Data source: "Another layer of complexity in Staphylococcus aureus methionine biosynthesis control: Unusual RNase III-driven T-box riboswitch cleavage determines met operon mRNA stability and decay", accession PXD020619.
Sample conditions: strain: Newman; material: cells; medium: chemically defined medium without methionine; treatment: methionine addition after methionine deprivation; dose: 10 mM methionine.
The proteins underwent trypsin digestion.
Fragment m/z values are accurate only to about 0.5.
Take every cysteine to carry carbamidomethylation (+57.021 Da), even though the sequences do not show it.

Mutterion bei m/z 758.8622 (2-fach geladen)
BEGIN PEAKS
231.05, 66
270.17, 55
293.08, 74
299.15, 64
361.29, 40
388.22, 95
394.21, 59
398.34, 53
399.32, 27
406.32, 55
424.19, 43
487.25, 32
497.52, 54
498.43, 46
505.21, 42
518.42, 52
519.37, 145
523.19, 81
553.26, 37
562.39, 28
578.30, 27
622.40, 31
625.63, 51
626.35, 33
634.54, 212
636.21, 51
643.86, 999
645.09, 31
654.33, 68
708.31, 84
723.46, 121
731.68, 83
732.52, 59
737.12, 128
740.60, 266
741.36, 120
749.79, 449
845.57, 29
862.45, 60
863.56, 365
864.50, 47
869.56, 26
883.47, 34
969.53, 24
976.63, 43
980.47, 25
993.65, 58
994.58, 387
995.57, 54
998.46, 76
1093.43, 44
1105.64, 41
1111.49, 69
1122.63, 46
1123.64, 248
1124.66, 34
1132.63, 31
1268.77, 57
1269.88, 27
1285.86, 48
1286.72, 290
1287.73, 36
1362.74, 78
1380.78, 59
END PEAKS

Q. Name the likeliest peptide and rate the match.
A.
1. TEYEMTQDLK[Label:13C(6)15N(2)]DK[Label:13C(6)15N(2)] [0.99]

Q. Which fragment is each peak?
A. {"231.05": "b2", "270.17": "y2", "394.21": "b3", "406.32": "y3", "505.21": "b4-H2O", "519.37": "y4", "523.19": "b4", "562.39": "y9^2", "626.35": "a5", "634.54": "y5", "636.21": "b5-H2O", "643.86": "y10^2", "654.33": "b5", "708.31": "y11^2", "749.79": "precursor-H2O^2", "845.57": "y7-H2O", "863.56": "y7", "864.50": "y7+i", "883.47": "b7", "976.63": "y8-H2O", "980.47": "b8-H2O", "994.58": "y8", "995.57": "y8+i", "998.46": "b8", "1093.43": "b9-H2O", "1105.64": "y9-H2O", "1111.49": "b9", "1123.64": "y9", "1124.66": "y9+i", "1268.77": "y10-H2O", "1269.88": "y10-H2O+i", "1286.72": "y10", "1287.73": "y10+i", "1362.74": "b11"}

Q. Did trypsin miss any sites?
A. It has none.

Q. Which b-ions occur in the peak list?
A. b2, b3, b4, b5, b7, b8, b9 and b11.